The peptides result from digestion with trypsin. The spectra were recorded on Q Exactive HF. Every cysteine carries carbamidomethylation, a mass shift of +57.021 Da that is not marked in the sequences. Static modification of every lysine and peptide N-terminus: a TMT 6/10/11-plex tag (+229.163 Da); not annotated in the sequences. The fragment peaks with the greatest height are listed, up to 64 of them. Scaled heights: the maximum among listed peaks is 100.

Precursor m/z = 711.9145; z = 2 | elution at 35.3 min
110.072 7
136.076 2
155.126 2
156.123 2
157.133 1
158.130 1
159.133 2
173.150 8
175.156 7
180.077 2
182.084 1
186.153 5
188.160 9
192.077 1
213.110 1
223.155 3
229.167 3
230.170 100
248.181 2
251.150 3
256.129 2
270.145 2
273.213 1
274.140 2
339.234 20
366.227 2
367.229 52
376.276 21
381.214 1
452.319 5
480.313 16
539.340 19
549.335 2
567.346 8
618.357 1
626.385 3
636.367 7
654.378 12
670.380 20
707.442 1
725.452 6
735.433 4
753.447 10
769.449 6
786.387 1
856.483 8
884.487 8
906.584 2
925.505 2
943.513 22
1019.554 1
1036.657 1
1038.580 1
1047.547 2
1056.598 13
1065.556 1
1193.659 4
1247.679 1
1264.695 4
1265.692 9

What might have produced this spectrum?
HISSVMYK [99%]

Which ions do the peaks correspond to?
immonium H	110.072
immonium Y	136.076
tag ion	230.170
internal SSV-H2O	256.129
internal SSV	274.140
a1	339.234
b1	367.229
y1	376.276
a2	452.319
b2	480.313
y2	539.340
b3-H2O	549.335
b3	567.346
a4	626.385
b4-H2O	636.367
b4	654.378
y3	670.380
a5	725.452
b5-H2O	735.433
b5	753.447
y4	769.449
y5	856.483
b6	884.487
y6-H2O	925.505
y6	943.513
a7	1019.554
y7-H2O	1038.580
b7	1047.547
y7	1056.598

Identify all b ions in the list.
b1, b2, b3, b4, b5, b6 and b7.

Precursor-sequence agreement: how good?
Calculated m/z 711.9126 implies an error of +2.7 ppm.

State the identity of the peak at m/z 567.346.
The ion b3 accounts for m/z 567.346: the first 3 residues (HIS), charge 1+.